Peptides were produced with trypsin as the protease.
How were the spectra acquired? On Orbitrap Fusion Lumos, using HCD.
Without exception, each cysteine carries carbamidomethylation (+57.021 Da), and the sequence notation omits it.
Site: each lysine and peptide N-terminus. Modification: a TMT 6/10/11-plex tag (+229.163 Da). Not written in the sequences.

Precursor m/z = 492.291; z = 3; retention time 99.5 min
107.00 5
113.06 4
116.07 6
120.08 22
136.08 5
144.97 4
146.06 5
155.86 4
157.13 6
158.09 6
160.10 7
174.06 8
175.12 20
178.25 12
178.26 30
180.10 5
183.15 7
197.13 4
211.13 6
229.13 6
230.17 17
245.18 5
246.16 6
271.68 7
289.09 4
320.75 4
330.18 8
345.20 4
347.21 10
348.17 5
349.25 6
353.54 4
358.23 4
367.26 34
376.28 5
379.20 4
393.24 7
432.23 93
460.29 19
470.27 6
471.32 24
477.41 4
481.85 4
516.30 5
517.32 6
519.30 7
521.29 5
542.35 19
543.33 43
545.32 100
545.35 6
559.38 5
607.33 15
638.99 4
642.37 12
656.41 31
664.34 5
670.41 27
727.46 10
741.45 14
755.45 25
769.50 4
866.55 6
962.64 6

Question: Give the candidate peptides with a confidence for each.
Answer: SDIPIIM[+15.9949]LTAR [99%]

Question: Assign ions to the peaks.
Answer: y1-NH3 (158.09); y1 (175.12); y2-NH3 (229.13); intact tag (230.17); y2 (246.16); y3-NH3 (330.18); y3 (347.21); b2 (432.23); y4 (460.29); a3 (517.32); y5-CH4SO (543.33); b3 (545.32); y5 (607.33); b4 (642.37); y6-CH4SO (656.41); a5 (727.46); b5 (755.45); y7-CH4SO (769.50); y8-CH4SO (866.55)

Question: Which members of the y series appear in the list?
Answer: y1, y2, y3, y4 and y5.

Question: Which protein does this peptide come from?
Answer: Stage 0 sporulation protein A homolog (Dhaf_3739, B8FRJ5), residues 71 to 81.